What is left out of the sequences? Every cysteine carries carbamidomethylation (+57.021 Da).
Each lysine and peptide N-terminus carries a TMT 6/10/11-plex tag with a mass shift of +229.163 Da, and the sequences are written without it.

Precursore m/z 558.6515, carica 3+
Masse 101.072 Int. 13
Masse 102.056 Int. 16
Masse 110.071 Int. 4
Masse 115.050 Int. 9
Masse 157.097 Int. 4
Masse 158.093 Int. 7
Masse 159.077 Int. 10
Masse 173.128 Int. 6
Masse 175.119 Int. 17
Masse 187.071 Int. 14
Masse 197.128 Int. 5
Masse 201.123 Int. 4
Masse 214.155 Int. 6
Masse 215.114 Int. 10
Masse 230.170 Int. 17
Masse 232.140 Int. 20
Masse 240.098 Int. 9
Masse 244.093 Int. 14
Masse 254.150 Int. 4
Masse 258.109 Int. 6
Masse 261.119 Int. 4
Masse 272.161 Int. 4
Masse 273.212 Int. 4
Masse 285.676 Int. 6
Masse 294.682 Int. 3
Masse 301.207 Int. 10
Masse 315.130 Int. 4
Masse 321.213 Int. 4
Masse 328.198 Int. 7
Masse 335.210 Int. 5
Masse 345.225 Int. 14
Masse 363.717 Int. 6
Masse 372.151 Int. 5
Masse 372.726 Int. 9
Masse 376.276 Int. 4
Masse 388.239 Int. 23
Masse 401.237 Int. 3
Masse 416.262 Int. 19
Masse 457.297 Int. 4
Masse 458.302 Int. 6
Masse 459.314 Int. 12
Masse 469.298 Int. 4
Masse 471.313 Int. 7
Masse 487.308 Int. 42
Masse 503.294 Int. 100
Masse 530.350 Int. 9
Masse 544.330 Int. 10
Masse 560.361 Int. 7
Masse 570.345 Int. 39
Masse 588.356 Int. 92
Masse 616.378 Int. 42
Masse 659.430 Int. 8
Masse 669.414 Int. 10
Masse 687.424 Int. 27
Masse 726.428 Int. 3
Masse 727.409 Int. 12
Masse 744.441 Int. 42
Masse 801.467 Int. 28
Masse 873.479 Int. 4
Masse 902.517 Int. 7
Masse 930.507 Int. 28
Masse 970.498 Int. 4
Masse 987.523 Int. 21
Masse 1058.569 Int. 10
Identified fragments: 175.119 is y1 | 232.140 is y2 | 345.225 is y3 | 416.262 is y4 | 503.294 is y5 | 616.378 is y6 | 873.479 is y8 | 987.523 is y10 | 301.207 is b1 | 388.239 is b2 | 487.308 is b3 | 588.356 is b4 | 687.424 is b5 | 744.441 is b6 | 801.467 is b7 | 930.507 is b8 | 1058.569 is b9 | 158.093 is y1-NH3 | 215.114 is y2-NH3 | 328.198 is y3-NH3 | 727.409 is y7-NH3 | 363.717 is y7-H2O++ | 970.498 is y10-NH3 | 469.298 is b3-H2O | 570.345 is b4-H2O | 669.414 is b5-H2O | 726.428 is b6-H2O | 273.212 is a1 | 459.314 is a3 | 560.361 is a4 | 659.430 is a5 | 902.517 is a8 | 115.050 is internal GG | 157.097 is internal VG | 159.077 is internal SA | 173.128 is internal VT-CO | 187.071 is internal GE | 201.123 is internal VT | 240.098 is internal EQ-H2O | 244.093 is internal GGE | 254.150 is internal ISA-H2O | 258.109 is internal EQ | 272.161 is internal ISA | 315.130 is internal GEQ | 372.151 is internal GGEQ | 101.072 is imm Q | 102.056 is imm E | 230.170 is cleaved tag
Best hit: ASVTVGGEQISAIGR
Confidence in the match: 0.99
Other possibilities: none found
Formula: C68[13C]4H125N20[15N]O24; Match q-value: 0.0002; Order not shown by the fragments: none

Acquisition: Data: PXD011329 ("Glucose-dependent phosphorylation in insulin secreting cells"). This sample is of Rattus norvegicus origin. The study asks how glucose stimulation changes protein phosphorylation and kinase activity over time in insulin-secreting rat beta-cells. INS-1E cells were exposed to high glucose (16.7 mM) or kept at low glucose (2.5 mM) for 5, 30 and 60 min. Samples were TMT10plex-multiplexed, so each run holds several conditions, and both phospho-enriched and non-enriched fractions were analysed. Recorded for this sample: strain: INS-1E; material: cell lysate; medium: Krebs-Ringer bicarbonate HEPES buffer; extract: TiO2 phosphopeptide-enriched; multiplexed conditions: high glucose 16.7 mM and low glucose 2.5 mM at 5, 30 and 60 min. Protein digestion was performed with trypsin. Instrument for these spectra: LTQ Orbitrap Elite.